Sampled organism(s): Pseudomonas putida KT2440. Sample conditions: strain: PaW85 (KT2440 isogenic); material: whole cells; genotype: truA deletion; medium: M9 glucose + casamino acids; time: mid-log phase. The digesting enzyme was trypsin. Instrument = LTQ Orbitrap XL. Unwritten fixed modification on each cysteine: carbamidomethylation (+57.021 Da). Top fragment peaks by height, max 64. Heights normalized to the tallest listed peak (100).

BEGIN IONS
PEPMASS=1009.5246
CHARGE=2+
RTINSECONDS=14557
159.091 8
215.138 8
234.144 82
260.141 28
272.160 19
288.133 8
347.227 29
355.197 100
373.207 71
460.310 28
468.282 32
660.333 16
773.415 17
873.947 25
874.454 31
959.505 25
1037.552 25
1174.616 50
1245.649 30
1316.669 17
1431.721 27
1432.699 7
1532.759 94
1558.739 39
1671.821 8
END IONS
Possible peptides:
1. SAITITDAAHDYLADLLSK - confident
Mods: none; Molecular formula: C89H144N22O31; Bond coverage: 11 of 18; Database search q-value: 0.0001; Source protein: Fe/S biogenesis protein NfuA (nfuA, Q88KB2); Position in protein: 2-20; Precursor neutral mass: 2017.035 Da
Annotated peaks: 215.14 int. IT | 234.14 y2 | 272.16 b3 | 347.23 y3 | 355.20 b4-H2O | 373.21 b4 | 460.31 y4 | 468.28 b5-H2O | 773.42 b8 | 873.95 y16²⁺ | 874.45 y16²⁺ M+1 | 1037.55 y9 | 1174.62 y10 | 1245.65 y11 | 1316.67 y12 | 1431.72 y13 | 1532.76 y14 | 1558.74 b15 | 1671.82 b16